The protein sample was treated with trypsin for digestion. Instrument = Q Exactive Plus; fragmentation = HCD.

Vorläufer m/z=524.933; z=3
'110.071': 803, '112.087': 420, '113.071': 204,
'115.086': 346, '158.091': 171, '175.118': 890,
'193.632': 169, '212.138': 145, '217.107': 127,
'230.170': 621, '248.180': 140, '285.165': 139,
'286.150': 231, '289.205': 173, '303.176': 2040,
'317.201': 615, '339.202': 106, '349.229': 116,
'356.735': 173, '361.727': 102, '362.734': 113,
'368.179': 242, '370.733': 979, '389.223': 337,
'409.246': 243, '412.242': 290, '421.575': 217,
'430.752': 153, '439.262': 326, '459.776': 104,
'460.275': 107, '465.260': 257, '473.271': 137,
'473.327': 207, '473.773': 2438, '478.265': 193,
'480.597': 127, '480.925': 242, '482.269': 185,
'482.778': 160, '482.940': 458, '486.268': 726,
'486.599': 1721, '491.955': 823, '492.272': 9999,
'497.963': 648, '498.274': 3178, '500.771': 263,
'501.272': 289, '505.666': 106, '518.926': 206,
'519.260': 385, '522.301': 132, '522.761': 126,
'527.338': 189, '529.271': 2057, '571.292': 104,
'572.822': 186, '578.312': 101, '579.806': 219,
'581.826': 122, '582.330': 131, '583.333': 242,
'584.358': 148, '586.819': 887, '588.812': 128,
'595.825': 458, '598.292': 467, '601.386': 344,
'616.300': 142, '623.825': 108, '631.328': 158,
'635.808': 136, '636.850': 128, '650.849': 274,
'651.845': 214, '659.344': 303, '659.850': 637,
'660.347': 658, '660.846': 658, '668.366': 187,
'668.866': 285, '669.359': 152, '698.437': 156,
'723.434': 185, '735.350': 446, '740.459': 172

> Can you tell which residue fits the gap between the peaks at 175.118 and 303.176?
The difference is 128.058, which corresponds to glutamine (Q), residue mass 128.059.

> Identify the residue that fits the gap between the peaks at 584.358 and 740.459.
gap=156.101; residue=arginine (R); residue mass=156.101

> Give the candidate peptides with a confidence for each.
[TMT6plex]-SPLGRHS[Phospho]PEQR (near certain, 99%)

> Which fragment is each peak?
492.272 [precursor-H3PO4+++] | 473.773 [b7-H3PO4++] | 529.271 [y4] | 303.176 [y2] | 370.733 [b5++] | 175.118 [y1] | 586.819 [b9-H3PO4++] | 110.071 [immonium H] | 230.170 [whole tag] | 317.201 [b1] | 598.292 [y5-H3PO4] | 735.350 [y6-H3PO4] | 112.087 [immonium R-NH3] | 519.260 [precursor-NH3+++] | 439.262 [b6++] | 650.849 [b10-H3PO4++] | 368.179 [y6-H3PO4++] | 286.150 [y2-NH3] | 579.806 [y10-H3PO4++] | 518.926 [precursor-H2O+++] | 527.338 [b3] | 723.434 [b5-NH3] | 289.205 [a1] | 740.459 [b5] | 158.091 [y1-NH3] | 430.752 [b6-NH3++] | 584.358 [b4] | 285.165 [y2-H2O] | 635.808 [b9++] | 522.301 [b8-H3PO4++] | 522.761 [b7++] | 571.292 [b8++] | 361.727 [b5-H2O++]

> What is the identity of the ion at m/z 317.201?
m/z 317.201 is b1: the first residue (S), charge 1+.

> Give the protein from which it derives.
Protein scribble homolog (scrib, Q4H4B6), residues 1390 to 1400.

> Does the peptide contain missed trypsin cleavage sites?
1, namely after R5.